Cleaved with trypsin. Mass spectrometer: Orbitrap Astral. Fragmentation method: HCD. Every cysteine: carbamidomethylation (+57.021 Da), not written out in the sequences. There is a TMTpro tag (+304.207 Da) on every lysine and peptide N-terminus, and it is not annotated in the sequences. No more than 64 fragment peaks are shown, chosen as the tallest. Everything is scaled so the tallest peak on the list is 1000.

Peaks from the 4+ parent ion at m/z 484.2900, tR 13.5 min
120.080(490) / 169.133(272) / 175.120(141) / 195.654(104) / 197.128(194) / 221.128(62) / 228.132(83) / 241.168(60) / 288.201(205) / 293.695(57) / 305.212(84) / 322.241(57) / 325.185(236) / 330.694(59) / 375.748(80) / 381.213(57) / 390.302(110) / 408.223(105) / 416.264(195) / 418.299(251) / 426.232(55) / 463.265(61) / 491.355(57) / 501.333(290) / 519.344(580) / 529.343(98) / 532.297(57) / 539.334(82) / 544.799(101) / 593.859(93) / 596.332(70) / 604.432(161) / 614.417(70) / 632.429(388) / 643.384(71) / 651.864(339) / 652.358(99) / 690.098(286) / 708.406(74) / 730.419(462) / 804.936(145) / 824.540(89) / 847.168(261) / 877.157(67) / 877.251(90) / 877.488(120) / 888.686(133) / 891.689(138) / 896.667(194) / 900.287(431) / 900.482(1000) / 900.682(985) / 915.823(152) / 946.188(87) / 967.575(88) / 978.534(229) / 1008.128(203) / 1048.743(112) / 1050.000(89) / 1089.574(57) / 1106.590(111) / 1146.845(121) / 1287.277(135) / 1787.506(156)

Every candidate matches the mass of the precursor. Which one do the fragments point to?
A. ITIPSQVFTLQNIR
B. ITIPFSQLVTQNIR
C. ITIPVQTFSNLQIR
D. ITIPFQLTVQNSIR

Candidate C, ITIPVQTFSNLQIR. Matching b and y ions: 8 for A, 8 for B, 14 for C and 7 for D.

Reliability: very high, 99%
Annotation: 175.120 y1, 288.201 y2, 416.264 y3, 529.343 y4, 643.384 y5, 730.419 y6, 877.488 y7, 978.534 y8, 1106.590 y9, 651.864 y11++, 708.406 y12++, 418.299 b1, 519.344 b2, 632.429 b3, 1089.574 y9-NH3, 544.799 y9-H2O++, 501.333 b2-H2O, 614.417 b3-H2O, 390.302 a1, 491.355 a2, 604.432 a3, 967.575 precursor++, 325.185 int(PVQ), 426.232 int(PVQT), 120.080 immonium F, 305.212 cleaved tag